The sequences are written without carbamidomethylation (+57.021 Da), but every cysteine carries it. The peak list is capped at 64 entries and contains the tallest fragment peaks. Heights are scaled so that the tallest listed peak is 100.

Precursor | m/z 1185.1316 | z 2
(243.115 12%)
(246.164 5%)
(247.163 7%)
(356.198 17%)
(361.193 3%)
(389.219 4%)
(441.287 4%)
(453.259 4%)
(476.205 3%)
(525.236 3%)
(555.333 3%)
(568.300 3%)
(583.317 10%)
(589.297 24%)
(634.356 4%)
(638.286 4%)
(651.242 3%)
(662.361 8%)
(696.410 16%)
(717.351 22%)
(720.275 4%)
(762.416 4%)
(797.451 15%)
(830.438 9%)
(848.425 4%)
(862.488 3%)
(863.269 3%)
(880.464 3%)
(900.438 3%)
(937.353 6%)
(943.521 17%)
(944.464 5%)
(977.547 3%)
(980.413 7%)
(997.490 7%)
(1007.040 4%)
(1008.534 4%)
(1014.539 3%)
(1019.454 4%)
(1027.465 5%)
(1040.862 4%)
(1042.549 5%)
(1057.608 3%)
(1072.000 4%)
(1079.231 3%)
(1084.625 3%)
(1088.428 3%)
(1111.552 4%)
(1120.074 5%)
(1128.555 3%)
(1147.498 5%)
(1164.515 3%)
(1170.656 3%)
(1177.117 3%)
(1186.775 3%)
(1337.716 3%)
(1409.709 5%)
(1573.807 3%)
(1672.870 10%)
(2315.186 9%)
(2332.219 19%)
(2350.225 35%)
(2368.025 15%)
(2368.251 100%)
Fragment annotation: 476.205 y4 | 589.297 y5 +I | 717.351 y6 +Q | 830.438 y7 +L | 943.521 y8 +L | 1170.656 y10 +NI | 1672.870 y15 | 1007.040 y18(2+) +LNL | 356.198 b3 +NQI | 583.317 b5 +LN | 696.410 b6 +L | 797.451 b7 +T | 1337.716 y12-18 | 2368.251 precursor
Call: NQILNLTTDNANILLQIDN(deam)AR picked at isotope +1 [strong]
Mods: deamidation on N19
Molecular formula: C100H170N30O36
Theoretical neutral mass: 2367.2394 Da
Organism: Homo sapiens
Order taken from the database: N1-I3, L4-N5, T8-A11, N12-I13, D18-R21

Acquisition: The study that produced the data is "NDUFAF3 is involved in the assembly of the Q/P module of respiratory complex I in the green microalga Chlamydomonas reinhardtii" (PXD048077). The sample under study is from Chlamydomonas reinhardtii. The sample: material: purified mitochondria; extract: immunoprecipitation eluate. Cleavage enzyme: trypsin. Mass spectrometer: Q Exactive.